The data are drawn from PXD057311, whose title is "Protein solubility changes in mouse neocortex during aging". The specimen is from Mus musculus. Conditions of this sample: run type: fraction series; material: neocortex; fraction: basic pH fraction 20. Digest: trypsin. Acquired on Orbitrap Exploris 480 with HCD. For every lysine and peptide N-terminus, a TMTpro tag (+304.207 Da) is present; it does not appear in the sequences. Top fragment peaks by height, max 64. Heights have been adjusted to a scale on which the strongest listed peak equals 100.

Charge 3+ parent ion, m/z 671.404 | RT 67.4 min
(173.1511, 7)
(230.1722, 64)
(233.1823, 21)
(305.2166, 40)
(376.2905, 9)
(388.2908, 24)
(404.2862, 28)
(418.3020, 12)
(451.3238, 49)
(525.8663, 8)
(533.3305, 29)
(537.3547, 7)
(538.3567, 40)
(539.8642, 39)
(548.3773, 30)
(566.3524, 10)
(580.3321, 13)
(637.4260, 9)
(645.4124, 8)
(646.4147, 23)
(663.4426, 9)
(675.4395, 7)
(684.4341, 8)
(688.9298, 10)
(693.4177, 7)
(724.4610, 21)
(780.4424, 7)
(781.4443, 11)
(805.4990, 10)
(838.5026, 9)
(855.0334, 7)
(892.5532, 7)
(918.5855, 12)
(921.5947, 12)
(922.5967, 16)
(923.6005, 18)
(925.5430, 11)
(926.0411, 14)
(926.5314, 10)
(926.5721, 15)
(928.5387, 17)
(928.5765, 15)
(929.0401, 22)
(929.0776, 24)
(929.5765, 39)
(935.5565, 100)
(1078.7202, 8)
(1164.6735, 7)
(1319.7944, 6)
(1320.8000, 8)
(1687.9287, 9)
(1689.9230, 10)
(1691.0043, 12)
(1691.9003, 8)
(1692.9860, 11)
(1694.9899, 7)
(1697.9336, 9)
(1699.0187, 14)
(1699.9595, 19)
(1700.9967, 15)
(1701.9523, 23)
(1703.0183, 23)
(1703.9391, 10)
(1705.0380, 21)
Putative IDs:
#1 STSISSFKDK (90%)
PTMs: only the fixed ones
Bonds covered: 5 of 9
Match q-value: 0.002
Protein match: Plastin-1 (Pls1, Q3V0K9)
Species: Mus musculus
Observed mass: 2011.190 Da
Order taken from the database: S1-S3, S6-K8
Peak assignments: 451.3238 -> y_1 +K | 566.3524 -> y_2 +D | 1319.7944 -> y_6 | 580.3321 -> b_3 +STS | 693.4177 -> b_4 +I | 780.4424 -> b_5 +S | 781.4443 -> b_9(2+) | 305.2166 -> intact tag | 1320.8000 -> y_6 M+1